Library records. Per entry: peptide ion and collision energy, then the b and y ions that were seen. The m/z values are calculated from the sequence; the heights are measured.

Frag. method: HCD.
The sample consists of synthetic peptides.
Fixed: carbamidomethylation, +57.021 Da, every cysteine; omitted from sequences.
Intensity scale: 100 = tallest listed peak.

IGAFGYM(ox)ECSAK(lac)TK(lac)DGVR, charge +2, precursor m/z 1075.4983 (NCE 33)
171.113(20) [b2]
175.119(60) [y1]
242.150(55) [b3]
331.209(100) [y3]
446.236(27) [y4]
446.240(27) [b5]
646.352(29) [y5]
747.400(57) [y6]
947.516(63) [y7]
1018.553(50) [y8]
1105.585(74) [y9]

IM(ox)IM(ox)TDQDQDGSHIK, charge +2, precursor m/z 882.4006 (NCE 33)
147.113(7) [y1]
260.197(6) [y2]
261.127(100) [b2]
374.211(24) [b3]
397.256(8) [y3]
450.215(17) [y8²⁺]
541.309(39) [y5]
656.336(15) [y6]
784.395(15) [y7]
899.422(19) [y8]
1027.480(12) [y9]
1142.507(31) [y10]
1243.555(52) [y11]
1390.590(13) [y12]
1503.674(10) [y13]

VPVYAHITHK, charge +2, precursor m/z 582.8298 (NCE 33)
147.113(25) [y1]
197.128(74) [b2]
284.172(18) [y2]
296.197(11) [b3]
385.219(19) [y3]
435.235(9) [y7²⁺]
459.260(11) [b4]
484.769(12) [y8²⁺]
498.303(10) [y4]
533.296(94) [y9²⁺]
635.362(25) [y5]
706.399(39) [y6]
869.463(100) [y7]
968.531(53) [y8]
1065.584(26) [y9]

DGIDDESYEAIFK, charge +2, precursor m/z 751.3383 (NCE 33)
147.113(42) [y1]
173.056(27) [b2]
286.140(35) [b3]
294.181(100) [y2]
401.167(18) [b4]
407.265(32) [y3]
478.302(40) [y4]
516.194(3) [b5]
607.345(22) [y5]
770.408(20) [y6]
857.440(32) [y7]
986.483(11) [y8]
1101.510(21) [y9]
1216.537(31) [y10]

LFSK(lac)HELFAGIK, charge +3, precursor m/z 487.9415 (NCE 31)
147.113(100) [y1]
260.197(19) [y2]
261.160(29) [b2]
317.218(27) [y3]
388.255(27) [y4]
407.708(2) [b6²⁺]
457.758(54) [y8²⁺]
535.324(17) [y5]
537.785(2) [b8²⁺]
557.816(29) [y9²⁺]
601.332(95) [y10²⁺]
648.408(33) [y6]
674.867(97) [y11²⁺]
685.367(2) [b5]
777.451(35) [y7]
814.409(10) [b6]
914.509(63) [y8]
927.493(1) [b7]
1114.625(1) [y9]
1202.620(8) [b10]

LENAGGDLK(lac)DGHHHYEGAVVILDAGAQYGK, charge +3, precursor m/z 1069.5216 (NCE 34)
147.113(26) [y1]
204.134(40) [y2]
243.134(100) [b2]
357.177(66) [b3]
367.198(49) [y3]
428.214(27) [b4]
495.256(16) [y4]
623.315(31) [y6]
657.284(16) [b7]
694.352(71) [y7]
809.379(56) [y8]
922.463(56) [y9]
987.440(23) [b18²⁺]
1035.547(47) [y10]
1036.975(47) [b19²⁺]
1061.527(26) [y20²⁺]
1086.509(22) [b20²⁺]
1134.615(26) [y11]
1219.098(21) [y22²⁺]
1361.665(16) [y25²⁺]
1390.175(27) [y26²⁺]

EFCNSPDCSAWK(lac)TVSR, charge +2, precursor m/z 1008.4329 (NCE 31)
175.119(53) [y1]
262.151(37) [y2]
277.118(16) [b2]
361.219(65) [y3]
462.267(100) [y4]
662.383(76) [y5]
689.825(5) [y11²⁺]
828.327(4) [b13²⁺]
848.462(41) [y6]
919.500(64) [y7]
1006.532(43) [y8]

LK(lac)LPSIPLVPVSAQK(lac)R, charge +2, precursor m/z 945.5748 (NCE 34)
175.119(16) [y1]
314.207(62) [b2]
375.235(2) [y2]
427.292(22) [b3]
574.331(2) [y4]
611.376(6) [b5]
661.363(2) [y5]
724.460(2) [b6]
857.484(41) [y7]
956.552(5) [y8]
1069.636(3) [y9]
1166.689(100) [y10]
1279.773(4) [y11]
1366.805(2) [y12]
1463.858(54) [y13]
1576.942(6) [y14]

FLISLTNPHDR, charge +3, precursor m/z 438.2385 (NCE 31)
175.119(35) [y1]
214.106(4) [y3²⁺]
261.160(58) [b2]
262.632(21) [y4²⁺]
290.146(11) [y2]
319.654(10) [y5²⁺]
370.178(20) [y6²⁺]
374.244(5) [b3]
426.720(26) [y7²⁺]
461.276(3) [b4]
470.236(44) [y8²⁺]
524.258(100) [y4]
526.778(22) [y9²⁺]
583.320(1) [y10²⁺]
638.300(37) [y5]
739.348(97) [y6]
852.432(25) [y7]
939.464(53) [y8]
1052.548(1) [y9]

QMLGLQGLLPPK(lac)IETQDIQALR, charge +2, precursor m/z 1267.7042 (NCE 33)
175.119(16) [y1]
260.106(9) [b2]
288.203(3) [y2]
359.240(3) [y3]
373.190(9) [b3]
430.212(11) [b4]
487.299(4) [y4]
543.296(5) [b5]
600.383(37) [y5]
671.354(2) [b6]
715.410(5) [y6]
728.376(6) [b7]
742.409(2) [y12²⁺]
790.936(10) [y13²⁺]
841.460(5) [b8]
843.468(3) [y7]
944.516(12) [y8]
1073.559(11) [y9]
1186.643(7) [y10]
1386.759(4) [y11]
1483.812(12) [y12]
1580.864(100) [y13]
1693.948(9) [y14]
1807.032(2) [y15]
1864.054(5) [y16]